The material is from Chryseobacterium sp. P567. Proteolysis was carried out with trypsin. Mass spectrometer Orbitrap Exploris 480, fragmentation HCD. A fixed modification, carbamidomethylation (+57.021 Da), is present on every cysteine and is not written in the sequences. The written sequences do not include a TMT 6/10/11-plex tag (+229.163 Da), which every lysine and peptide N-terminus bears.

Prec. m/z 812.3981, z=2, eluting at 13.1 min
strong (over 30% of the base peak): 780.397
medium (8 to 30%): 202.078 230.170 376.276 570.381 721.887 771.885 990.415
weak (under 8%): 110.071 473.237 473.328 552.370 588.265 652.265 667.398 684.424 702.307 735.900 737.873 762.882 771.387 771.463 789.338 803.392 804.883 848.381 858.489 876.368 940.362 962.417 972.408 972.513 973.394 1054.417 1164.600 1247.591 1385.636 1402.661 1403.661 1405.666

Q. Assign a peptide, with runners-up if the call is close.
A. M(+15.99)CDNSSNPPK [99%]

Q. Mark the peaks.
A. 230.17 is intact tag, 376.28 is y1, 473.24 is b2-CH4SO, 473.33 is y2, 552.37 is y3-H2O, 570.38 is y3, 588.27 is b3-CH4SO, 652.27 is b3, 667.40 is y4-NH3, 684.42 is y4, 702.31 is b4-CH4SO, 771.46 is y5, 780.40 is precursor-CH4SO(2+), 789.34 is b5-CH4SO, 803.39 is precursor-H2O(2+), 858.49 is y6, 876.37 is b6-CH4SO, 940.36 is b6, 990.42 is b7-CH4SO, 1054.42 is b7, 1247.59 is y9

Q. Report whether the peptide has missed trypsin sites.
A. Zero missed sites.

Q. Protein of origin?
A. DNA helicase RecQ (recQ, A0A5R9PSX4, Chryseobacterium indologenes), residues 400 to 409 (shared; other genes: 2).

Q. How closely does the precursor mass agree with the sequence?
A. Calculated m/z 812.3972 implies an error of +1.1 ppm.

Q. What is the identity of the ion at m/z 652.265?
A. m/z: 652.265 | Ion: b3 | Description: the first 3 residues (MCD), charge 1+